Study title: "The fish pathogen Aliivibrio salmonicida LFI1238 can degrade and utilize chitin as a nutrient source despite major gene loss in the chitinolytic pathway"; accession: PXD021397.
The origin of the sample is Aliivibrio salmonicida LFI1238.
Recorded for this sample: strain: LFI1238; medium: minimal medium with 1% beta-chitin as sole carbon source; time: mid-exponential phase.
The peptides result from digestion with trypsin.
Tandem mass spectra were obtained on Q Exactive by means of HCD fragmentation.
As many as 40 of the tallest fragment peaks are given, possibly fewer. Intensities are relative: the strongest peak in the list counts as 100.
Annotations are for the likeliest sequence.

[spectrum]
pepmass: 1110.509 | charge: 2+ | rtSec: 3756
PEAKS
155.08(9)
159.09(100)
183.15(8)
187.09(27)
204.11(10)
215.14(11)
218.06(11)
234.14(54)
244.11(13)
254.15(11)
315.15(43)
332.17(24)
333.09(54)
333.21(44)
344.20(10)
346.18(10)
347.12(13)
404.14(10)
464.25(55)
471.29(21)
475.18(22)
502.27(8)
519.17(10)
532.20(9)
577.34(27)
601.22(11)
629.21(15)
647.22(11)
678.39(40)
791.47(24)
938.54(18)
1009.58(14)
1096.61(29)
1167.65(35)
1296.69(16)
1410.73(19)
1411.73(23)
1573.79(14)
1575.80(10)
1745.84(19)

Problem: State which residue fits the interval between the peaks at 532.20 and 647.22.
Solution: Taking the difference yields 115.02, in agreement with aspartate (D), residue mass 115.03.

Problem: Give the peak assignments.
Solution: 159.09 (Imm-W), 464.25 (y(4)), 333.09 (internal-C[Carbamidomethyl]GD), 234.14 (y(2)), 333.21 (y(3)), 315.15 (b(3)), 678.39 (y(6)), 1167.65 (y(11)), 1096.61 (y(10)), 577.34 (y(5)), 791.47 (y(7)), 1411.73 (y(13) isotope), 475.18 (b(4)), 1410.73 (y(13)), 1745.84 (y(16)), 938.54 (y(8)), 1296.69 (y(12)), 629.21 (b(6)-H2O), 1009.58 (y(9)), 1573.79 (y(14)), 244.11 (internal-GW), 347.12 (internal-WC[Carbamidomethyl]), 215.14 (internal-LT), 218.06 (internal-C[Carbamidomethyl]G), 647.22 (b(6)), 519.17 (internal-WC[Carbamidomethyl]GD), 346.18 (internal-TLM), 404.14 (internal-GWC[Carbamidomethyl]), 532.20 (b(5))

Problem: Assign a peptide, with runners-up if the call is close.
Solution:
1. AGWC[Carbamidomethyl]GDYNEASAFLTLMVSK: 99%